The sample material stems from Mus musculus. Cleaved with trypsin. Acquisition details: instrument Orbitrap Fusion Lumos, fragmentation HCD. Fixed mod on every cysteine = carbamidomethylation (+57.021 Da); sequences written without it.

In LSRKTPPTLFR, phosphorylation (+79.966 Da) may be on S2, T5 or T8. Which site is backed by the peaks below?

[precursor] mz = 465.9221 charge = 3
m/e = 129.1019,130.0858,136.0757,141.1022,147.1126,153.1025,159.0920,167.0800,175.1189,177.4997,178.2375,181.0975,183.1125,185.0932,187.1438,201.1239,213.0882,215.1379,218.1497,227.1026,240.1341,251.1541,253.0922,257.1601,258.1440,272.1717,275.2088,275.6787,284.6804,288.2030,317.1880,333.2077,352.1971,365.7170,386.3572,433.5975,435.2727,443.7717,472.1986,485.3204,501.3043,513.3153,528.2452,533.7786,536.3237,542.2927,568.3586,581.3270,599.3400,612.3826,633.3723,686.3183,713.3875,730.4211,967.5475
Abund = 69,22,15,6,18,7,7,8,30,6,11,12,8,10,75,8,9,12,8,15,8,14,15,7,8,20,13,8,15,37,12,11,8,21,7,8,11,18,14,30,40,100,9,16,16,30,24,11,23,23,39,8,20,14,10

site: T5 | peptide: LSRKT[+79.9663]PPTLFR. The ion evidence from b(2) at 201.1239 and b(4) at 485.3204 matches a modified T5 and not a modification on S2. Putting the modification on T5 matches y(6)^2 at 365.7170, y(4) at 536.3237 and y(5) at 633.3723; putting it on T8 does not.

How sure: 0.95
Interpreted peaks: 633.37: y(5), 485.32: b(4), 175.12: y(1), 568.36: b(5)-98, 365.72: y(6)^2, 536.32: y(4), 284.68: b(5)-98^2, 730.42: y(6), 317.19: y(5)^2, 435.27: y(3), 333.21: b(6)-98^2, 201.12: b(2), 183.11: b(2)-18